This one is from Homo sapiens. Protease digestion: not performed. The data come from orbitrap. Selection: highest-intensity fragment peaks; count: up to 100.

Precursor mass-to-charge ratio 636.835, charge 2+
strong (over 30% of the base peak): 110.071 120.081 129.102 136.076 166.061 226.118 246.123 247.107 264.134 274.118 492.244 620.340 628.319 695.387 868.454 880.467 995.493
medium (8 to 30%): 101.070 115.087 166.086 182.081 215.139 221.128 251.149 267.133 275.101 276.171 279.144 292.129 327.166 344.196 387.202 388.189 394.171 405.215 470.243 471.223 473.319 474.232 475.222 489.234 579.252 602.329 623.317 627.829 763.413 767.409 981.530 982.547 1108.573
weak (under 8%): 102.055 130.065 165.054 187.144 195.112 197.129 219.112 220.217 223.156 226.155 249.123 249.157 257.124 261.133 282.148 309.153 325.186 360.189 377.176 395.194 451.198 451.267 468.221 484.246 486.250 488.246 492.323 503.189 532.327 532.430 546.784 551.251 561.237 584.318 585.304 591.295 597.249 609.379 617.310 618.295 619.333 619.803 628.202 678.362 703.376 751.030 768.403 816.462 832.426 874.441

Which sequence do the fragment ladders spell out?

The precursor ion at m/z 636.835 carries charge 2+, so its neutral mass is 1271.655 Da.

y series (read from the C-terminus; start 19.018, water plus a proton):
y1 166.086: +147.068 = F
y2 267.133: +101.047 = T
y3 395.194: +128.061 = Q
y4 492.244: +97.050 = P
y5 620.340: +128.096 = K
y6 767.409: +147.069 = F
y7 868.454: +101.045 = T
y8 981.530: +113.076 = L/I
MH+ minus the last y ion: 291.13 = a gap that could be Q + Y

b series, N-terminal residue first, counted from a proton (1.007):
b2 292.129: +291.122 = a gap that could be Q + Y
b3 405.215: +113.086 = L/I

The steps fix [gap 291.122]LTFKPQTF, where a mass stands for residues that they leave open. L = Leu or Ile.

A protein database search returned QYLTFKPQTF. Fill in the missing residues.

291.122 = QY (calculated 291.122)
The whole peptide comes to 1271.655 Da, against 1271.655 measured.

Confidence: firm, 99%
Annotation: 101.070 [a1] | 120.081 [immonium F] | 136.076 [immonium Y] | 166.086 [y1] | 187.144 [internal LT-CO] | 197.129 [internal LT-H2O] | 215.139 [internal LT] | 226.118 [internal PQ] | 226.155 [internal KP] | 249.123 [y2-H2O] | 264.134 [a2] | 267.133 [y2] | 274.118 [b2-H2O] | 275.101 [b2-NH3] | 276.171 [internal FK] | 292.129 [b2] | 309.153 [internal PQT-H2O] | 327.166 [internal PQT] | 377.176 [y3-H2O] | 387.202 [b3-H2O] | 388.189 [b3-NH3] | 395.194 [y3] | 405.215 [b3] | 474.232 [y4-H2O] | 475.222 [y4-NH3] | 488.246 [b4-H2O] | 489.234 [b4-NH3] | 492.244 [y4] | 602.329 [y5-H2O] | 620.340 [y5] | 627.829 [parent-H2O++] | 628.319 [parent-NH3++] | 763.413 [b6-H2O] | 767.409 [y6] | 868.454 [y7] | 981.530 [y8]